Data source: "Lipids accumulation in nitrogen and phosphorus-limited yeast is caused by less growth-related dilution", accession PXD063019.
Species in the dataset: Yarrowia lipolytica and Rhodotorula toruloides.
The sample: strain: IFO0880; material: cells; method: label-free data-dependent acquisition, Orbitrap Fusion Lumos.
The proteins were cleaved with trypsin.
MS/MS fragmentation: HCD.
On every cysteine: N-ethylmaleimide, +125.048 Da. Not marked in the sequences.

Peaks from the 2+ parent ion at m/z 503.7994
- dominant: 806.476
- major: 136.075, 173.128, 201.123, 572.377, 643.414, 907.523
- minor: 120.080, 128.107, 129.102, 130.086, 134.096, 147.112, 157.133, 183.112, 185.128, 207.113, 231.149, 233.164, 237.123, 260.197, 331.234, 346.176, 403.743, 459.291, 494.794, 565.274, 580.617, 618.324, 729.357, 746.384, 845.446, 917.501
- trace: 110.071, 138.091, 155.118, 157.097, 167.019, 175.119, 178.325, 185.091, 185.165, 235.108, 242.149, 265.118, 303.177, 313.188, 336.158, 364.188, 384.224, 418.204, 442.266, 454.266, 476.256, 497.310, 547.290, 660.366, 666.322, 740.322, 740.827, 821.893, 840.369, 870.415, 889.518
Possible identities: {"VTYALQALK": 0.99}
Peak annotations: 147.112 is y1 +K, 260.197 is y2 +L, 331.234 is y3 +A, 459.291 is y4 +Q, 572.377 is y5 +L, 643.414 is y6 +A, 806.476 is y7 +Y, 403.743 is y7 2+, 907.523 is y8 +T, 454.266 is y8 2+, 201.123 is b2 +VT, 364.188 is b3 +Y, 129.102 is y1-H2O, 130.086 is y1-NH3, 442.266 is y4-NH3, 889.518 is y8-H2O, 183.112 is b2-H2O, 346.176 is b3-H2O, 173.128 is a2, 494.794 is parent-H2O 2+, 157.133 is internal AL-CO, 185.128 is internal AL, 207.113 is internal YA-CO, 235.108 is internal YA, 237.123 is internal TY-CO, 242.149 is internal LQ, 265.118 is internal TY, 313.188 is internal ALQ, 384.224 is internal ALQA, 136.075 is immonium Y